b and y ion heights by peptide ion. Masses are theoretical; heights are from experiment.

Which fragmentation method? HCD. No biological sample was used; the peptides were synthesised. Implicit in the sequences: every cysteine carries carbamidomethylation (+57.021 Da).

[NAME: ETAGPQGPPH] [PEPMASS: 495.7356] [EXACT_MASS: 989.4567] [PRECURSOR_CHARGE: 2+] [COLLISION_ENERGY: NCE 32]
156.077; 21 = y1
231.098; 10 = b2
253.130; 24 = y2
316.661; 64 = y6²⁺
345.172; 22 = y7²⁺
350.182; 53 = y3
380.690; 6 = y8²⁺
407.204; 100 = y4
535.262; 11 = y5
632.315; 53 = y6
689.337; 44 = y7
760.374; 43 = y8
861.421; 3 = y9

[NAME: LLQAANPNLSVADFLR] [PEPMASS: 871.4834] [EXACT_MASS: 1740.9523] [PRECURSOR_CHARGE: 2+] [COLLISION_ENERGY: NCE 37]
175.119; 17 = y1
227.175; 13 = b2
288.203; 2 = y2
355.234; 16 = b3
426.271; 6 = b4
435.271; 41 = y3
497.308; 3 = b5
550.298; 5 = y4
621.336; 9 = y5
720.404; 7 = y6
807.436; 21 = y7
920.520; 9 = y8
1034.563; 7 = y9
1131.616; 100 = y10
1245.659; 32 = y11
1316.696; 24 = y12
1387.733; 18 = y13
1515.791; 2 = y14

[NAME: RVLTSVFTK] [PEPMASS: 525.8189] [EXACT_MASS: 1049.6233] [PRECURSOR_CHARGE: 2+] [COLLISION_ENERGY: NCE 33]
147.113; 45 = y1
248.160; 56 = y2
369.261; 1 = b3
395.229; 19 = y3
402.242; 3 = b7²⁺
452.766; 5 = b8²⁺
470.309; 4 = b4
494.297; 3 = y4
557.341; 33 = b5
656.409; 100 = b6
682.377; 2 = y6
795.461; 2 = y7
803.477; 81 = b7
894.529; 5 = y8
904.525; 30 = b8

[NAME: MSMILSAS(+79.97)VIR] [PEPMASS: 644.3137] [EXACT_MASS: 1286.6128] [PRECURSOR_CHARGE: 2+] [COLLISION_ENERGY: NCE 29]
175.119; 29 = y1
219.080; 41 = b2
350.120; 53 = b3
463.204; 25 = b4
712.339; 69 = y6
825.423; 100 = y7
938.507; 35 = y8
1156.580; 17 = y10

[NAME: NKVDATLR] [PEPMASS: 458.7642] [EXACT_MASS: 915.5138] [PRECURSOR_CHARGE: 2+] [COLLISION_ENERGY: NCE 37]
175.119; 62 = y1
243.145; 14 = b2
288.203; 4 = y2
342.214; 9 = b3
389.251; 7 = y3
401.743; 7 = y7²⁺
460.288; 69 = y4
575.315; 99 = y5
674.383; 100 = y6
802.478; 5 = y7

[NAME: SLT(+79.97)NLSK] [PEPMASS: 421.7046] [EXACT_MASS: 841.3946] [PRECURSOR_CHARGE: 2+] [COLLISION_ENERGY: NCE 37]
147.113; 54 = y1
201.123; 24 = b2
234.145; 100 = y2
347.229; 27 = y3
461.272; 27 = y4

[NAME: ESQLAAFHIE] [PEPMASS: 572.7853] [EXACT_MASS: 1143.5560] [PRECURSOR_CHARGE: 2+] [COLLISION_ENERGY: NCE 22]
148.060; 5 = y1
217.082; 6 = b2
345.140; 16 = b3
398.203; 16 = y3
458.225; 17 = b4
464.748; 23 = y8²⁺
499.259; 3 = b9²⁺
508.264; 5 = y9²⁺
529.262; 15 = b5
545.272; 46 = y4
600.299; 6 = b6
616.309; 100 = y5
687.346; 97 = y6
800.430; 45 = y7
884.426; 3 = b8
928.489; 8 = y8

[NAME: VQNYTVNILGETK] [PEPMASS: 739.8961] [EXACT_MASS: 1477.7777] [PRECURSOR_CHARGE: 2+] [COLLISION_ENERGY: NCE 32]
147.113; 5 = y1
228.134; 100 = b2
248.160; 23 = y2
342.177; 37 = b3
377.203; 5 = y3
434.225; 49 = y4
505.241; 7 = b4
547.309; 42 = y5
606.288; 2 = b5
660.393; 16 = y6
705.357; 9 = b6
774.436; 45 = y7
873.504; 30 = y8
932.484; 1 = b8
974.552; 54 = y9
1137.615; 27 = y10
1251.658; 70 = y11

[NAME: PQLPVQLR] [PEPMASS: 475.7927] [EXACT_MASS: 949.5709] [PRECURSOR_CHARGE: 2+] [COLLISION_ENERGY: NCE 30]
175.119; 4 = y1
226.119; 74 = b2
288.203; 2 = y2
306.695; 5 = y5²⁺
339.203; 20 = b3
416.262; 2 = y3
515.330; 3 = y4
612.383; 100 = y5
725.467; 58 = y6
853.525; 20 = y7

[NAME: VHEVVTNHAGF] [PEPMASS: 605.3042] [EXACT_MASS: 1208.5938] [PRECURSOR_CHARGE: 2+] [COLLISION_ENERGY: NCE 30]
166.086; 10 = y1
223.108; 10 = y2
237.135; 100 = b2
366.177; 41 = b3
458.735; 39 = b8²⁺
465.246; 11 = b4
494.254; 28 = b9²⁺
555.770; 52 = y10²⁺
745.363; 15 = y7
844.431; 15 = y8
973.474; 54 = y9

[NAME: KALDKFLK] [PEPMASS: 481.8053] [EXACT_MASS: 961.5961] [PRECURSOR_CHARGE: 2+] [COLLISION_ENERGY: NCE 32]
147.113; 41 = y1
200.139; 10 = b2
260.197; 19 = y2
313.223; 6 = b3
407.265; 21 = y3
417.758; 6 = y7²⁺
428.250; 24 = b4
535.360; 29 = y4
556.345; 11 = b5
650.387; 27 = y5
703.414; 11 = b6
763.471; 60 = y6
816.498; 21 = b7
834.508; 100 = y7

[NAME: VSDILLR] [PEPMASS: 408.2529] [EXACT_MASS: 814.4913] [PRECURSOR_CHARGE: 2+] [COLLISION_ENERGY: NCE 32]
175.119; 20 = y1
187.108; 11 = b2
288.203; 8 = y2
302.135; 5 = b3
401.287; 20 = y3
514.371; 46 = y4
629.398; 56 = y5
716.430; 100 = y6